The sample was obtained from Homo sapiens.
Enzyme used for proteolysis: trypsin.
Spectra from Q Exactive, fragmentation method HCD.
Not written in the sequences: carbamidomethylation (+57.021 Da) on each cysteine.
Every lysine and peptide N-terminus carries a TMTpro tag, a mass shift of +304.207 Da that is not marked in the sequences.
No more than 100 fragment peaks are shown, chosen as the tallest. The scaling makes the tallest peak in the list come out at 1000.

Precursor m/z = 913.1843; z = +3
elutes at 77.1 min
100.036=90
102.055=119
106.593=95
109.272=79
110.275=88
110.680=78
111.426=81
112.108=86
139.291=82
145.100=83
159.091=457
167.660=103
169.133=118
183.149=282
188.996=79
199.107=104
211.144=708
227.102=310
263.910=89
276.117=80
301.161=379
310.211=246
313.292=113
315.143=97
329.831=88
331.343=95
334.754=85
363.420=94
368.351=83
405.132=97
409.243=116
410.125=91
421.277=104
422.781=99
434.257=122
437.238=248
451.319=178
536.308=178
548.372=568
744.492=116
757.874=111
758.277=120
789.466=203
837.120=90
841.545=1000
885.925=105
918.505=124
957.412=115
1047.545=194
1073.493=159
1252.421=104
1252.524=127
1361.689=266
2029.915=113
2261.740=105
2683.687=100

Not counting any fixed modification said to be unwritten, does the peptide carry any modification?
No reportable modification.

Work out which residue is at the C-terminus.
Lysine, symbol K.

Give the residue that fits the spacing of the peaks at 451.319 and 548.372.
A difference of 97.053 is observed; it matches proline (P), residue mass 97.053.

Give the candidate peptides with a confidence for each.
EELIEEWQPEPLVPPVPK
Reliability: confident

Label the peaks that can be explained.
451.319 = y1, 548.372 = y2, 744.492 = y4, 841.545 = y5, 421.277 = y5++, 434.257 = b1, 789.466 = b4, 918.505 = b5, 1047.545 = b6, 1361.689 = b8, 310.211 = internal-PLV, 437.238 = internal-PEPL, 536.308 = internal-PEPLV, 102.055 = immonium E, 159.091 = immonium W

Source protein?
Serine palmitoyltransferase 1 (SPTLC1, O15269), residues 58 to 75.